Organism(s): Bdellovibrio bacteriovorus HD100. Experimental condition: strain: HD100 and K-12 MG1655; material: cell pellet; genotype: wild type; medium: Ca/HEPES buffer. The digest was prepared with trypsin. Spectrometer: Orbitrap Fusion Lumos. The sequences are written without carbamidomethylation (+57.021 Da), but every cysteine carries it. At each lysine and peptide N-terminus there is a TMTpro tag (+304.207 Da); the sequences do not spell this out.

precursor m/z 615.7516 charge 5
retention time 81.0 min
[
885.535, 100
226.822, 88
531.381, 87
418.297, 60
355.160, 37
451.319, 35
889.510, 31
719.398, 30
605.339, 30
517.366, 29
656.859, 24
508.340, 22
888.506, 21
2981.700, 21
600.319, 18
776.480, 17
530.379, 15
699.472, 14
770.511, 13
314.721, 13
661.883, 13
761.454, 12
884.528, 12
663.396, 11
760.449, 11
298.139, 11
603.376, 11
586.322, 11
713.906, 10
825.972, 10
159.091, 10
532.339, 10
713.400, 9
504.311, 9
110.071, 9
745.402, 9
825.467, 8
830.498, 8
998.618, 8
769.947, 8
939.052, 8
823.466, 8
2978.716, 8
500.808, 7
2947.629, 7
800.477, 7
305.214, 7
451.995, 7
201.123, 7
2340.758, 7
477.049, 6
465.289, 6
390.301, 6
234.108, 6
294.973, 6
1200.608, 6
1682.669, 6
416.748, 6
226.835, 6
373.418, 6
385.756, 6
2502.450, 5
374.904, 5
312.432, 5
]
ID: LVTGGTDNHLILVDLSDREITGK, 98%
PTMs: only the fixed ones
Molecular formula: C122[13C]14H230N32[15N]4O43
Theoretical neutral mass: 3073.7269 Da
Matched intensity: 32%
Bond coverage: 12 of 22
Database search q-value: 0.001
Source protein: Serine hydroxymethyltransferase (glyA, Q6MLK1)
Protein's organism: Bdellovibrio bacteriovorus
Neutral mass: 3073.722 Da
Residues whose order the peaks leave open: T3-H9, S16-D17, R18-T21
Ions assigned: Imm-H = 110.071, whole tag = 305.214, a1 = 390.301, b1 = 418.297, y1 = 451.319, y6^2 = 504.311, y2 = 508.340, b2 = 517.366, b9^2 = 600.319, y8^2 = 605.339, b10^2 = 656.859, y9^2 = 661.883, b11^2 = 713.400, b11^2 isotope = 713.906, y10^2 = 719.398, b12^2 = 769.947, y12^2 = 825.467, y12^2 isotope = 825.972